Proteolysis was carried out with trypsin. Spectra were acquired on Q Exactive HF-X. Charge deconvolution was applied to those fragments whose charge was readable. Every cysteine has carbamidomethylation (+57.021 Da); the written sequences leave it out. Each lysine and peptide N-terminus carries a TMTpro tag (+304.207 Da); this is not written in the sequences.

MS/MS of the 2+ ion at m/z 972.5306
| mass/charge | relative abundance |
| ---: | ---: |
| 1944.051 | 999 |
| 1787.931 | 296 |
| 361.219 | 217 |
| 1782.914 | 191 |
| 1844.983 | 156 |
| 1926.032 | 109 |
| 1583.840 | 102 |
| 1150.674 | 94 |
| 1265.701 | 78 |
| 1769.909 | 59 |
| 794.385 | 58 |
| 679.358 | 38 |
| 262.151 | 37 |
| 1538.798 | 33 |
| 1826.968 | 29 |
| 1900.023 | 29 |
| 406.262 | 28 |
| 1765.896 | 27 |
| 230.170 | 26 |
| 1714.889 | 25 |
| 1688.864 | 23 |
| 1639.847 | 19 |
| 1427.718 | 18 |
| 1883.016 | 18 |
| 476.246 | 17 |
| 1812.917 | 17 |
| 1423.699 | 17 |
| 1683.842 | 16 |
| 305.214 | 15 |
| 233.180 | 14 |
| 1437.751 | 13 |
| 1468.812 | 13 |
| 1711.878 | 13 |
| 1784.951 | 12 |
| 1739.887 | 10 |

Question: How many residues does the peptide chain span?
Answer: 12 residues in total.

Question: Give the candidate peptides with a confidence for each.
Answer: TTGDDIKEDSRV
Match confidence: very strong

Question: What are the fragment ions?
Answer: y_3+ = 361.219; y_4+ = 476.246; y_7+ = 1150.674; y_8+ = 1265.701; y_10+ = 1437.751; y_11+ = 1538.798; b_1+ = 406.262; b_4+ = 679.358; b_5+ = 794.385; b_8+ = 1468.812; b_9+ = 1583.840; b_11+ = 1826.968; p+ = 1944.051; whole tag = 305.214